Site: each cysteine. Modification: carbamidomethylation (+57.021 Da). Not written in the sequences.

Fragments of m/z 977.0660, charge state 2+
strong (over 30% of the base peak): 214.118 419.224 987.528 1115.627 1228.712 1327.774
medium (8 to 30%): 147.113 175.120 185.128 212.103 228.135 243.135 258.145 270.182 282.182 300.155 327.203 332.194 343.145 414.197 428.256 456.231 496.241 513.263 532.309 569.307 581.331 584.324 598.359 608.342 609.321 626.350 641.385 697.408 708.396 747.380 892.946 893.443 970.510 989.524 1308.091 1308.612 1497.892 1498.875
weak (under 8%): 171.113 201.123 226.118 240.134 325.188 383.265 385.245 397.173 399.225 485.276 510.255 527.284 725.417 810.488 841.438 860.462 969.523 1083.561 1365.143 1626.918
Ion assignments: y1 at 147.113, GI internal at 171.113, IA internal at 185.128, PN internal at 212.103, b2 at 214.118, NL internal at 228.135, LE internal at 243.135, y2-17 at 258.145, GIV internal at 270.182, LEG internal at 300.155, b3 at 327.203, y3 at 332.194, GIVL internal at 383.265, EGIV internal at 399.225, NLEG internal at 414.197, b5-17 at 496.241, b5 at 513.263, a6 at 598.359, b6-18 at 608.342, b6-17 at 609.321, b6 at 626.350, b7-17 at 708.396, b7 at 725.417, y9-17 at 970.510, y9 at 987.528, y10 at 1115.627, y11 at 1228.712, y12 at 1327.774, y14 at 1497.892, y15 at 1626.918
Proposed sequence: VNLEGIVLKPNM(ox)IIAGQK (confidence 99%)
Modified residues: oxidation on M12; Theoretical neutral mass: 1952.1129 Da; Precursor mass error: +2.3 ppm; Matched intensity: 62%; Bonds covered: 10 of 17; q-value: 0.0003

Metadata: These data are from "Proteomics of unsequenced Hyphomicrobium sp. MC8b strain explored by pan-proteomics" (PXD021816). In terms of species, the sample is from Hyphomicrobium sp. MC8b. The sample: strain: MC8b; material: cells; medium: mineral minimal medium; time: exponential phase; genome: PRJEB40967. Digestion enzyme: trypsin. Measured on Q Exactive HF.